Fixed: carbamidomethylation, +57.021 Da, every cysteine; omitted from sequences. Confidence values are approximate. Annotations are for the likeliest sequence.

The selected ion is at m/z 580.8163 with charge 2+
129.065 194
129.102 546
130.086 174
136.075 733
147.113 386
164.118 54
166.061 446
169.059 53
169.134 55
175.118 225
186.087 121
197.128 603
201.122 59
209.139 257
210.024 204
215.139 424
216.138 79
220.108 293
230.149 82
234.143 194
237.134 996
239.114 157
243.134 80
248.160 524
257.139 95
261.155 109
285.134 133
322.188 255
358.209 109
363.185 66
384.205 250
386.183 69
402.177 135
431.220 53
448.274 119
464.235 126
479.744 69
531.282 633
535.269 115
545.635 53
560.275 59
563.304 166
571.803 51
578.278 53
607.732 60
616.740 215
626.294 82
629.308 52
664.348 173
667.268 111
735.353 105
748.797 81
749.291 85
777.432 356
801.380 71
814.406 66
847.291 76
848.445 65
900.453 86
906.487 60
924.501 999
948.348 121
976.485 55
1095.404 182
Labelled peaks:
129.102: y1-H2O
130.086: y1-NH3
147.113: y1
209.139: a2
234.143: y2
237.134: b2
384.205: b3
448.274: y4
531.282: y9++
563.304: y5
664.348: y6
777.432: y7
814.406: b7
906.487: y8-H2O
924.501: y8
Top hit: VHFITDTLSK (confidence 0.99)
Elemental formula: C53H85N13O16 | Calculated mass: 1159.6237 Da | Precursor mass error: -4.9 ppm | Intensity explained: 42% | Bonds covered: 9 of 9 | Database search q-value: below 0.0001 | Taxon: Cricetulus griseus | Measured neutral mass: 1159.618 Da | Residues whose order the peaks leave open: none

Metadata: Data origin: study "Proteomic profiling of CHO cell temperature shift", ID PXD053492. Material from Cricetulus griseus was analysed. The sample: strain: CHO-K1 (monoclonal antibody producing); material: cells; medium: SFM-II; treatment: temperature shift to 31 °C. Enzymatic digestion was performed using trypsin. These are HCD spectra acquired on Orbitrap Eclipse.